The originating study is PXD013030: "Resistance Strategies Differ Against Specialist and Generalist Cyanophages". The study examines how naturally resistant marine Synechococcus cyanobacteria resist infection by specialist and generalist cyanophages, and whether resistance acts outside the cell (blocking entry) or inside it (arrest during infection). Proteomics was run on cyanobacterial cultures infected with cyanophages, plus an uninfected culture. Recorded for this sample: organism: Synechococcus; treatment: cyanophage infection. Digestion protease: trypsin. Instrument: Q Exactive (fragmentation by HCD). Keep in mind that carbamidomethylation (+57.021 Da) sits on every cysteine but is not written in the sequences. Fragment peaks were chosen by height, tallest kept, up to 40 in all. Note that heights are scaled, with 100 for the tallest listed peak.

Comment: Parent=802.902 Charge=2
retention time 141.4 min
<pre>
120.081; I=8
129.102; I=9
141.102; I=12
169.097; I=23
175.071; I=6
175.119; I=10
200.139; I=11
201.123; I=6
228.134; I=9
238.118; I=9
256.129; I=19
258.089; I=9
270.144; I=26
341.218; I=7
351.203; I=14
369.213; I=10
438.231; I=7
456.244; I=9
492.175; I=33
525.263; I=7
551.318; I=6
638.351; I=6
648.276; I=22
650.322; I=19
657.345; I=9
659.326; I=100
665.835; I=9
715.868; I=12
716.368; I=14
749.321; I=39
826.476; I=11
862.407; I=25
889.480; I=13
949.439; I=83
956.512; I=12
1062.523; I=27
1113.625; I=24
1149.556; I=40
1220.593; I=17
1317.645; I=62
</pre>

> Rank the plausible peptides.
SSLPASLSLTRPCSE
P(correct): 0.99

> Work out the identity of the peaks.
492.175 is y4, 648.276 is y5, 749.321 is y6, 862.407 is y7, 949.439 is y8, 1062.523 is y9, 1149.556 is y10, 1220.593 is y11, 1317.645 is y12, 659.326 is y12(2+), 715.868 is y13(2+), 175.071 is b2, 456.244 is b5, 1113.625 is b11, 650.322 is y12-H2O(2+), 270.144 is b3-H2O, 438.231 is b5-H2O, 525.263 is b6-H2O, 638.351 is b7-H2O, 141.102 is internal-PA-CO, 169.097 is internal-PA, 201.123 is internal-SL, 238.118 is internal-PAS-H2O, 256.129 is internal-PAS, 258.089 is internal-PC, 369.213 is internal-SLPA, 716.368 is y13(2+) M+1

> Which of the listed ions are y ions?
y4, y5, y6, y7, y8, y9, y10, y11, y12 and y13.

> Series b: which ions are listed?
b2, b5 and b11.